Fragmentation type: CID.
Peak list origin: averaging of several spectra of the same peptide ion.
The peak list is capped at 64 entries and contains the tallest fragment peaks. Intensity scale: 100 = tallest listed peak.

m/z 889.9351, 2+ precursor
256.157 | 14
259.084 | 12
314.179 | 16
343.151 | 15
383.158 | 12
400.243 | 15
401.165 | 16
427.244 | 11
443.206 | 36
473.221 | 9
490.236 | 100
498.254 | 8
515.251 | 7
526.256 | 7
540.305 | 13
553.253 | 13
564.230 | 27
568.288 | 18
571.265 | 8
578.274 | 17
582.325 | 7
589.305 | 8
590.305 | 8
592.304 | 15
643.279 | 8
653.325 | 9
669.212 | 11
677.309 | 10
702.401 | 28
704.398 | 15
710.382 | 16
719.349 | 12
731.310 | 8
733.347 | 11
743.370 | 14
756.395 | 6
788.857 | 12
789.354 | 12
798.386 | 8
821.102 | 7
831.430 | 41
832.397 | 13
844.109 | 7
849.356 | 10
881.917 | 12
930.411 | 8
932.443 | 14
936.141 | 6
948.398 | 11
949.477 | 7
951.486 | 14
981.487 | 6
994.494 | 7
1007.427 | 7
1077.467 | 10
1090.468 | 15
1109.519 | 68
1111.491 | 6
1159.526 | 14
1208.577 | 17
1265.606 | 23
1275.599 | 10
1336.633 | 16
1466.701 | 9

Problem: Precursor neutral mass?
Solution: Take the m/z, subtract 1.00728, multiply what remains by 2, and you get 1777.856 Da.

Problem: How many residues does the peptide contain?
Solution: Its length is 16 residues.

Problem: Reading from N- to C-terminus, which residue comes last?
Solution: Arginine (R).

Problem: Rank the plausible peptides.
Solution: ALEEAGVDYELVPMSR (99%)

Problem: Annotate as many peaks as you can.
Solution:
490.236 → y4
589.305 → y5
702.401 → y6
831.430 → y7
994.494 → y8
1109.519 → y9
1208.577 → y10
1265.606 → y11
1336.633 → y12
733.347 → y13^2
443.206 → b4
571.265 → b6
948.398 → b9
1077.467 → b10
473.221 → y4-NH3
788.857 → y14-H2O^2
789.354 → y14-NH3^2
553.253 → b6-H2O
930.411 → b9-H2O